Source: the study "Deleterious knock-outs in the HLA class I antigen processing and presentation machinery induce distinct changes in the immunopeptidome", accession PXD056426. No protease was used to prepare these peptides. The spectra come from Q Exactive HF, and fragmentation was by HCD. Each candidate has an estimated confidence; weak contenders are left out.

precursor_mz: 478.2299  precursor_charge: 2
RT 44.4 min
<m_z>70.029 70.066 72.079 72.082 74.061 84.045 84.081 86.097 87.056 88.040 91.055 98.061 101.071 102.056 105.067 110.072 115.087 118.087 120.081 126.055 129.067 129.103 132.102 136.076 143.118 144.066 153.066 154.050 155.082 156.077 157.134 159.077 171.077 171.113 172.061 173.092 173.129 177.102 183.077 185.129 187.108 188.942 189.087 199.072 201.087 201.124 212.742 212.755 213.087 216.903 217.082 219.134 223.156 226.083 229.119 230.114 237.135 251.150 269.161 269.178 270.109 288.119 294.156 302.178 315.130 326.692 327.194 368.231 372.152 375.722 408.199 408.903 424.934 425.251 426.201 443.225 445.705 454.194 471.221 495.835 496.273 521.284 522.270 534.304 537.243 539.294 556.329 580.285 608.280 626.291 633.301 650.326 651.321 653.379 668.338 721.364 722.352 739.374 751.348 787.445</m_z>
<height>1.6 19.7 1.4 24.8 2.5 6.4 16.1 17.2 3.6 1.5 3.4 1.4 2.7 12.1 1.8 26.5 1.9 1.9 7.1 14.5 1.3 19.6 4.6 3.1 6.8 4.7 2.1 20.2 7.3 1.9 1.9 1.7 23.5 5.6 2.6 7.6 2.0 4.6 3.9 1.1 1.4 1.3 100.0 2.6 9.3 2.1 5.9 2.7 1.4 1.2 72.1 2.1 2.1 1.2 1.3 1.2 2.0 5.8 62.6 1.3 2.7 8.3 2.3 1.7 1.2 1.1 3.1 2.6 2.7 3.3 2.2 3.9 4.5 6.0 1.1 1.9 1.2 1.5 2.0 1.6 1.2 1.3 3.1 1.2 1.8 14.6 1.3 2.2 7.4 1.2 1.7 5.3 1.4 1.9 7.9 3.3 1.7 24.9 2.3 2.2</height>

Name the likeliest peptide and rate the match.
SEAENGVHL (confident, 99%)

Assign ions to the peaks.
- y_1, 132.102
- y_2, 269.161
- y_3, 368.231
- y_4, 425.251
- y_5, 539.294
- y_6, 668.338
- y_7, 739.374
- b_2, 217.082
- b_3, 288.119
- y_2-H2O, 251.150
- y_5-NH3, 522.270
- y_6-H2O, 650.326
- y_7-H2O, 721.364
- y_7-NH3, 722.352
- y_8-NH3++, 426.201
- b_2-H2O, 199.072
- b_3-H2O, 270.109
- a_2, 189.087
- EA-CO internal, 173.092
- EA-H2O internal, 183.077
- EA internal, 201.087
- VH internal, 237.135
- GVH internal, 294.156
- AEN internal, 315.130
- AENG internal, 372.152
- NGVH internal, 408.199
- immonium V, 72.082
- immonium E-H2O, 84.045
- immonium L/I, 86.097
- immonium N, 87.056
- immonium E, 102.056
- immonium H, 110.072

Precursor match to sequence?
Compared with the calculated m/z (478.2276), the error amounts to +4.8 ppm.

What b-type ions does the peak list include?
b2 and b3.